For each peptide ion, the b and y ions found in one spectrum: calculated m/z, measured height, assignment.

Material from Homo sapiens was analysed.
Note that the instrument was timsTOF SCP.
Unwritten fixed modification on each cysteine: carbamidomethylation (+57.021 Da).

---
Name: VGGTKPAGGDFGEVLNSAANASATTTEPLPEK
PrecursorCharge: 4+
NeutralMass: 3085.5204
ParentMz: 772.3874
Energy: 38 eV
mz: [276.155, 315.166, 373.208, 407.221, 420.714, 443.261, 457.745, 486.292, 508.269, 522.759, 583.345, 587.280, 611.351, 636.815, 712.388, 715.362, 793.894, 813.435, 840.421, 914.483, 957.471, 957.494, 987.489, 1015.531, 1044.511, 1086.568, 1137.553, 1173.553, 1173.600, 1244.637, 1272.622, 1358.680]
I: [561, 491, 689, 339, 555, 678, 672, 234, 584, 923, 444, 561, 368, 456, 543, 602, 999, 812, 140, 245, 485, 678, 310, 456, 123, 315, 421, 257, 53, 280, 280, 432]
label: ["y2", "b4", "y3", "y7++", "b10++", "b5", "y8++", "y4", "y9++", "b12++", "y5", "b13++", "b7", "b14++", "y6", "y14++", "b17++", "y7", "b10", "y8", "b21++", "y19++", "b11", "y9", "b12", "y10", "b25++", "b13", "y11", "y12", "b14", "y13"]

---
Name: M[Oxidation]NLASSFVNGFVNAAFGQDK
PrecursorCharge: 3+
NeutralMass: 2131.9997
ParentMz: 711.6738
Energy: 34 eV
mz: [533.239, 594.288, 736.362, 850.405, 949.474]
I: [548, 865, 500, 999, 889]
label: ["b5", "y5", "y7", "y8", "y9"]

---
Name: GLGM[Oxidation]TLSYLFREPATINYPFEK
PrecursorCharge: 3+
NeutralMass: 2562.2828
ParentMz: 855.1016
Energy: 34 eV
mz: [375.170, 423.224, 476.217, 520.277, 589.301, 590.306, 628.329, 676.333, 732.878, 806.412, 839.397, 862.954, 944.486, 988.002, 1011.515, 1095.068, 1099.549, 1179.604, 1197.096]
I: [967, 999, 911, 543, 639, 639, 480, 519, 879, 863, 639, 679, 671, 863, 464, 767, 576, 711, 368]
label: ["b4", "y3", "b5", "y4", "b6", "y10++", "b11++", "b7", "y12++", "y13++", "b8", "y14++", "y15++", "y16++", "y8", "y18++", "b10", "y10", "y20++"]

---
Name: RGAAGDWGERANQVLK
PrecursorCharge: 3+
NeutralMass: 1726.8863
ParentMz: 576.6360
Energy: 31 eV
mz: [214.130, 260.197, 285.167, 356.204, 357.670, 359.265, 386.180, 413.226, 414.756, 450.702, 487.324, 507.788, 528.253, 528.752, 564.271, 600.828, 601.367, 621.292, 672.404, 685.321, 686.852, 714.332, 722.371, 734.856, 757.889, 771.353, 786.400, 791.398, 828.505, 900.396, 957.548, 1014.569, 1056.497, 1372.697]
I: [73, 114, 53, 80, 150, 55, 113, 52, 67, 114, 68, 68, 717, 137, 135, 901, 42, 306, 82, 884, 65, 139, 108, 999, 70, 57, 87, 720, 70, 49, 64, 46, 105, 36]
label: ["b2", "y2", "b3", "b4", "b7++", "y3", "b8++", "b5", "y7++", "b9++", "y4", "y9++", "b6", "b10++", "b11++", "y10++", "y5", "b12++", "y6", "b13++", "y12++", "b7", "y13++", "b14++", "y14++", "b8", "y15++", "b15++", "y7", "b9", "y8", "y9", "b10", "y12"]

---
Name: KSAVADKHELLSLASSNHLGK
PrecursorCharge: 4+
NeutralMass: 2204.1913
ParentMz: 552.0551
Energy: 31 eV
mz: [317.218, 407.214, 454.277, 463.756, 483.754, 507.272, 572.304, 596.838, 620.356, 640.354, 655.352, 696.896, 742.384, 813.421, 819.446, 926.505, 1013.537, 1463.822]
I: [608, 427, 427, 409, 644, 710, 999, 800, 427, 686, 271, 824, 331, 150, 439, 295, 361, 54]
label: ["y3", "y8++", "y4", "y9++", "b9++", "y10++", "b6", "b11++", "y12++", "b12++", "y6", "b13++", "y7", "y8", "b16++", "y9", "y10", "b14"]